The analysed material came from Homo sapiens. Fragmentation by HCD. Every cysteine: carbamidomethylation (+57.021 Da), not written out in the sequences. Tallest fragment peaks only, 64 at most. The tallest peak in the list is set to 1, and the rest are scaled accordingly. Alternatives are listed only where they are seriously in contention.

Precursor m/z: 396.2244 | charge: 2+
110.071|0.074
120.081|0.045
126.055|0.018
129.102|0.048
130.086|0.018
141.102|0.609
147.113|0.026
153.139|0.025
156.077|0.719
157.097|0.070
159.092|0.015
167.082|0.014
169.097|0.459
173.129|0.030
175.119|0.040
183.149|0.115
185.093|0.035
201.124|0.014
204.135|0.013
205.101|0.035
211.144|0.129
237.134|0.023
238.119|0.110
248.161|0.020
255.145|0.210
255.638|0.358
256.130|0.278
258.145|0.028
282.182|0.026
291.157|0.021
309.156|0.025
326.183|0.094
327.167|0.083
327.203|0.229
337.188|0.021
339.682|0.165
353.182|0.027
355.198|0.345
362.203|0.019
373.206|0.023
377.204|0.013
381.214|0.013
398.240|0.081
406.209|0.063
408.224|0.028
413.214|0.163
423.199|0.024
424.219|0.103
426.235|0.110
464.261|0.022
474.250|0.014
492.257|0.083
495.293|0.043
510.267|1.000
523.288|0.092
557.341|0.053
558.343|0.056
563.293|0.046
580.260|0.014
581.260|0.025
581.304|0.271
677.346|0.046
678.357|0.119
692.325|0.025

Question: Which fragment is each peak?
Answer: y1 +H 156.077 | y2 +V 255.145 | y3 +A 326.183 | y4 +S 413.214 | y5 +P 510.267 | y5^2 255.638 | y6 +A 581.304 | y6^2 291.157 | y7 +P 678.357 | y7^2 339.682 | b2 +IP 211.144 | b3 +A 282.182 | y2-18 237.134 | y5-18 492.257 | y6-18 563.293 | a2 183.149 | internal PA-28 141.102 | internal PS-28 157.097 | internal PS-18 167.082 | internal PA 169.097 | internal PS 185.093 | internal APS-18 238.119 | internal APS 256.130 | internal SAV 258.145 | internal APSA 327.167 | internal PAPS 353.182 | internal PSAV 355.198 | internal PAPSA 424.219 | internal PAPSAV 523.288 | imm H 110.071

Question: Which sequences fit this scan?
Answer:
1) IPAPSAVH [0.99]

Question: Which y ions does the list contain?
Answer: y1, y2, y3, y4, y5, y6 and y7.

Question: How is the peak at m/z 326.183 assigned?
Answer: The signal at m/z 326.183 corresponds to y3, namely the last 3 residues (AVH), charge 1+.